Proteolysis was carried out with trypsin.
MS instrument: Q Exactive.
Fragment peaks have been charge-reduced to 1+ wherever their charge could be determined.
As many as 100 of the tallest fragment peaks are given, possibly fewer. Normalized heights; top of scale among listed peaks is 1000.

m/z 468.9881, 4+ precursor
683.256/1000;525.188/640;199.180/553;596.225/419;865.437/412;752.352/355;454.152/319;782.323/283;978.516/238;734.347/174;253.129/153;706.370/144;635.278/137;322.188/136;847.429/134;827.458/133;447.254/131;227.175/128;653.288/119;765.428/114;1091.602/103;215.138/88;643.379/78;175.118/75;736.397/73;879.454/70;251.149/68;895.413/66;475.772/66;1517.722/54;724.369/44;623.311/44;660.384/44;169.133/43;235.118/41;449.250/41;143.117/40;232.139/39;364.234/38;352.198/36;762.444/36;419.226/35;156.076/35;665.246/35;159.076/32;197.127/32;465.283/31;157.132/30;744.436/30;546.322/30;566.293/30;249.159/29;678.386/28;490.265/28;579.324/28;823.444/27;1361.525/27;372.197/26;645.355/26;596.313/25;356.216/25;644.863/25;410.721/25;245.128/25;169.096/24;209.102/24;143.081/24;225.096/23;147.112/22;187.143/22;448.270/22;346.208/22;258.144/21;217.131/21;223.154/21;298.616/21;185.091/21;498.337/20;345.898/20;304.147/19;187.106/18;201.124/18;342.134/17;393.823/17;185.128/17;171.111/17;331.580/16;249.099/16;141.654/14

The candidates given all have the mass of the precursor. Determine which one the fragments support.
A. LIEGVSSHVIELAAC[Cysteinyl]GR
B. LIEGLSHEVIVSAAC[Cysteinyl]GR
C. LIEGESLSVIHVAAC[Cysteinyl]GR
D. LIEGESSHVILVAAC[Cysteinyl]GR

B. For the b and y ions, the match counts are 10 for A, 16 for B, 9 for C and 9 for D.

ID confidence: fairly confident, 90%
Peak labels: 683.256: y(6), 525.188: y(4), 199.180: a(2), 596.225: y(5), 454.152: y(3), 782.323: y(7), 978.516: b(9), 227.175: b(2), 1091.602: b(10), 175.118: y(1), 879.454: b(8), 895.413: y(8), 1517.722: y(14), 143.117: internal-GL-28, 232.139: y(2), 665.246: y(6)-18, 159.076: internal-SA, 356.216: b(3), 169.096: internal-VS-18, 143.081: internal-AA, 225.096: internal-SH, 258.144: internal-GLS, 298.616: y(5)^2, 187.106: internal-VS, 201.124: internal-LS, 342.134: y(6)^2, 171.111: internal-GL